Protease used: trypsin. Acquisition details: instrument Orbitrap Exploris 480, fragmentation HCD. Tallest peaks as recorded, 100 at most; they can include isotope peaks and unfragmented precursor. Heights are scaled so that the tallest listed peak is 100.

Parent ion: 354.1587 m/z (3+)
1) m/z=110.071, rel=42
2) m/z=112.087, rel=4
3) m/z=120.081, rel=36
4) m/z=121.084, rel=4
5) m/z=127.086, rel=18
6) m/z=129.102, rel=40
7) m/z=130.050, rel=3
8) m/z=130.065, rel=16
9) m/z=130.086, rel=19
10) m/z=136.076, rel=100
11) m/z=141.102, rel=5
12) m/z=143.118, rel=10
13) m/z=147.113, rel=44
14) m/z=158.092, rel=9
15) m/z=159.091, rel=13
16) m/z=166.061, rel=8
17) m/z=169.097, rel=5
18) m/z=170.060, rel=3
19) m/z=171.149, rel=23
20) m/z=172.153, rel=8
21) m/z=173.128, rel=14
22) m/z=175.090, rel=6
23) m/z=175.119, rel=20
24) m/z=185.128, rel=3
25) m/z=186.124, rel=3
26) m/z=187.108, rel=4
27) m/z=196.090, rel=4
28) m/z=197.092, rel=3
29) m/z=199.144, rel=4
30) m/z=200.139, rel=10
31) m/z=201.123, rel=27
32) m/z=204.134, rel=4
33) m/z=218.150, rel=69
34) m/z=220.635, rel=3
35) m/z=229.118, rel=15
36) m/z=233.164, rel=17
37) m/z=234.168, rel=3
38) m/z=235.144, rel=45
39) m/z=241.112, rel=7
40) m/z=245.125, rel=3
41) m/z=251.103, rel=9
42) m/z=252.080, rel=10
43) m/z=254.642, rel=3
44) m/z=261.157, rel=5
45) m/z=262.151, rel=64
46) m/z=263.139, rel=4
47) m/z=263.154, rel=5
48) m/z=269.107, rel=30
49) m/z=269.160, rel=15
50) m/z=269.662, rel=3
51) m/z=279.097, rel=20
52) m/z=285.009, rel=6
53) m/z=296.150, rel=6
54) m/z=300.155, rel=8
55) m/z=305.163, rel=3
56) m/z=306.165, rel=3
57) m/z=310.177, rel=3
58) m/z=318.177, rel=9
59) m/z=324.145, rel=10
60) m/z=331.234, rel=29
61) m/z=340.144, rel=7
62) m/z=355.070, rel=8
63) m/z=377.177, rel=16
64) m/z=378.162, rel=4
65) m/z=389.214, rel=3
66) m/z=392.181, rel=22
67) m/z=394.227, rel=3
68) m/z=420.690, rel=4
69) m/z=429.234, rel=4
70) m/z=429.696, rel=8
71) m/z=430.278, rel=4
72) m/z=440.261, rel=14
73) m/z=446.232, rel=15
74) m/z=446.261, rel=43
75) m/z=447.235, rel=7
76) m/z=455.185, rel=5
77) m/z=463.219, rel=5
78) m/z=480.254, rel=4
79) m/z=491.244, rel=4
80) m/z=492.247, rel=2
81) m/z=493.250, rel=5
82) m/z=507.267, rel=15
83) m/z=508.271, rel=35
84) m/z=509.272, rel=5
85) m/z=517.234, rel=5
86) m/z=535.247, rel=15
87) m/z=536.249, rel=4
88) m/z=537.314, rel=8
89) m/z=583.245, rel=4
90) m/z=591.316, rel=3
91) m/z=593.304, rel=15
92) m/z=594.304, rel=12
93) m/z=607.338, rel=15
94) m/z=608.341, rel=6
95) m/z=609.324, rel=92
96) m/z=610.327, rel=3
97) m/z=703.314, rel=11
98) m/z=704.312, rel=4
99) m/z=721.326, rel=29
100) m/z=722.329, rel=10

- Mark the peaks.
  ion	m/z
y1 +R	175.119
y2 +S	262.151
y3 +D	377.177
y5 +GT	535.247
y6 +W	721.326
y6^3	241.112
y7^2 +H	429.696
b3 +AMH	340.144
b5 +WG	583.245
y1-NH3	158.092
y2-NH3	245.125
y5-H2O	517.234
y6-H2O	703.314
y7-H2O^2	420.690
a2	175.090
imm. H	110.071
imm. R-NH3	112.087
imm. W	159.091
y2 M+1	263.154
y5 M+1	536.249
y6-H2O M+1	704.312
y6 M+1	722.329

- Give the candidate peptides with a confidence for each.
  AMHWGTDSR
Chance of being right: 0.99